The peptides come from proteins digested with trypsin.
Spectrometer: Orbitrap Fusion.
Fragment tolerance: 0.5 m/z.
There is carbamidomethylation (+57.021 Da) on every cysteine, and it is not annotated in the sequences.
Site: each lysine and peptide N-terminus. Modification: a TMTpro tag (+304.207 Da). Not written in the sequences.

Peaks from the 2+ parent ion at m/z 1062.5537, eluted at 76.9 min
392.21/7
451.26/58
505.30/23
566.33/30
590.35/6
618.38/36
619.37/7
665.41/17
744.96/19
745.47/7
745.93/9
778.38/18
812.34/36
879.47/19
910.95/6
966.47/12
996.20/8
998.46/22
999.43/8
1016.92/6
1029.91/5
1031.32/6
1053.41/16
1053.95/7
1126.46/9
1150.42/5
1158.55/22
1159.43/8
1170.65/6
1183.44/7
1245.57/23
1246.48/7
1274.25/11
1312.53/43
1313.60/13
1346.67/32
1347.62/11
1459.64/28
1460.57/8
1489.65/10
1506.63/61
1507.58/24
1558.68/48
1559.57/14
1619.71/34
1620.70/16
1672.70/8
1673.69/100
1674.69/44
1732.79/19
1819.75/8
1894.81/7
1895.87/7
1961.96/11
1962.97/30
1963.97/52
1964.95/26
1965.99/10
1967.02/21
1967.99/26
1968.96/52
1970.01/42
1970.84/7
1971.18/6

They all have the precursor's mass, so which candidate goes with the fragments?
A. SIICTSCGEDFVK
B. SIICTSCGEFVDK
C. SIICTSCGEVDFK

SIICTSCGEFVDK, labeled B.

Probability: 99%
Peak identities:
b1: 392.21
y1: 451.26
b2: 505.30
y2: 566.33
a3: 590.35
b3: 618.38
b3 M+1: 619.37
y3: 665.41
y10-H2O++: 744.96
b4: 778.38
y4: 812.34
b5: 879.47
b6: 966.47
y6: 998.46
y6 M+1: 999.43
prec-H2O++: 1053.41
b7: 1126.46
y7: 1158.55
y7 M+1: 1159.43
b8: 1183.44
y8: 1245.57
y8 M+1: 1246.48
b9: 1312.53
b9 M+1: 1313.60
y9: 1346.67
y9 M+1: 1347.62
b10: 1459.64
b10 M+1: 1460.57
y10-NH3: 1489.65
y10: 1506.63
y10 M+1: 1507.58
b11: 1558.68
b11 M+1: 1559.57
y11: 1619.71
y11 M+1: 1620.70
b12: 1673.69
b12 M+1: 1674.69
y12: 1732.79